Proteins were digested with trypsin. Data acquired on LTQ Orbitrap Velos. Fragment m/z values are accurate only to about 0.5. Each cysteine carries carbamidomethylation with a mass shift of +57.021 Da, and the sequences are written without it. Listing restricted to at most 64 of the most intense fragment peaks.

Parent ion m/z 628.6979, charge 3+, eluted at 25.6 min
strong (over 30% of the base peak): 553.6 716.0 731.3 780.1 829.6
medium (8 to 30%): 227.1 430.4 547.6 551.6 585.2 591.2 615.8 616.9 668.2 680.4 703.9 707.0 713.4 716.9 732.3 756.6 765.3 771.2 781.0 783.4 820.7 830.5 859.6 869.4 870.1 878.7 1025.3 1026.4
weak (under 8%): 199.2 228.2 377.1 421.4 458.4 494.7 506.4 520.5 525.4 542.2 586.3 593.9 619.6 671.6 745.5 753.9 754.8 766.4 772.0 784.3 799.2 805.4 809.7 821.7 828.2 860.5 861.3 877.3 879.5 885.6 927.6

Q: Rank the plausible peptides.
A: LLVKAEELEKPKETEK - 0.99

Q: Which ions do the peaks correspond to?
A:
377.1	y3
731.3	y6
859.6	y7
430.4	y7^2
494.7	y8^2
551.6	y9^2
615.8	y10^2
680.4	y11^2
716.0	y12^2
780.1	y13^2
829.6	y14^2
553.6	y14^3
591.2	y15^3
227.1	b2
525.4	b5
783.4	b7
1025.3	b9
869.4	b15^2
707.0	y12-H2O^2
765.3	b7-H2O
616.9	b11-H2O^2
199.2	a2
732.3	y6 13C
784.3	b7 13C
860.5	y7 13C
1026.4	b9 13C